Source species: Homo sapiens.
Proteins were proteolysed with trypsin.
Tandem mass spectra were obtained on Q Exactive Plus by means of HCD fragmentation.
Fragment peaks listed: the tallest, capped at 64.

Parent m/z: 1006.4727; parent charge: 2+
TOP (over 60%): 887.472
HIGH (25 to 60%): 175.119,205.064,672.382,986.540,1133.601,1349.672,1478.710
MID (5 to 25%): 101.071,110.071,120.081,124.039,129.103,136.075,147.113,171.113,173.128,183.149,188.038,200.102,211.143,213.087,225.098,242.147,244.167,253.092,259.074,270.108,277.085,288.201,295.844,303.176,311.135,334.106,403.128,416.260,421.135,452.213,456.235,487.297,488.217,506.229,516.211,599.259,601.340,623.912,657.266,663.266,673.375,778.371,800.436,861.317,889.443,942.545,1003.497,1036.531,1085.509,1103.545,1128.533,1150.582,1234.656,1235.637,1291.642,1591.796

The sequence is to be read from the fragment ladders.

The precursor, m/z 1006.4727 with charge state 2+, has neutral mass 2010.931 Da.

y series | from C-terminus | start H2O + H+ (19.018):
y1 175.119: +156.101 = R
y2 303.176: +128.057 = Q
y3 416.260: +113.084 = L/I
y4 487.297: +71.037 = A
y5 601.340: +114.043 = N
y6 672.382: +71.042 = A
y7 800.436: +128.054 = Q
y8 887.472: +87.036 = S
y9 986.540: +99.068 = V
y10 1133.601: +147.061 = F
y11 1234.656: +101.055 = T
y12 1349.672: +115.016 = D
y13 1478.710: +129.038 = E
y14 1591.796: +113.086 = L/I
Subtract the last y ion from the whole peptide (MH+): 420.14 = a stretch of undetermined residues

Series: b; read from: N-terminus; start: a proton (1.007):
b2 205.064: +204.057 = a gap (could be G + M(+15.99), in either order)
b3 334.106: +129.042 = E
b4 421.135: +87.029 = S
b6 663.266: +242.131 = a gap (could be E + L/I, or K + N, in either order)

Reading, N- to C-terminus: (204.057 Da)ESLEDTFVSQANALQR (unresolved stretches are given as masses). Any L could be I.

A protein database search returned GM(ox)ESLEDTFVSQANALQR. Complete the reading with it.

204.057: GM(ox), 204.057 by calculation
The peptide's calculated mass is 2010.932 Da.

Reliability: high
Peak annotations: 175.119: y1 | 303.176: y2 | 416.260: y3 | 487.297: y4 | 601.340: y5 | 672.382: y6 | 800.436: y7 | 887.472: y8 | 986.540: y9 | 1133.601: y10 | 1234.656: y11 | 1349.672: y12 | 1478.710: y13 | 1591.796: y14 | 205.064: b2 | 334.106: b3 | 421.135: b4 | 663.266: b6 | 270.108: b3-CH4SO | 403.128: b4-H2O | 516.211: b5-H2O | 861.317: b8-H2O | 200.102: int(QA) | 259.074: int(M(ox)E-H2O) | 277.085: int(M(ox)E) | 101.071: immonium Q | 120.081: immonium F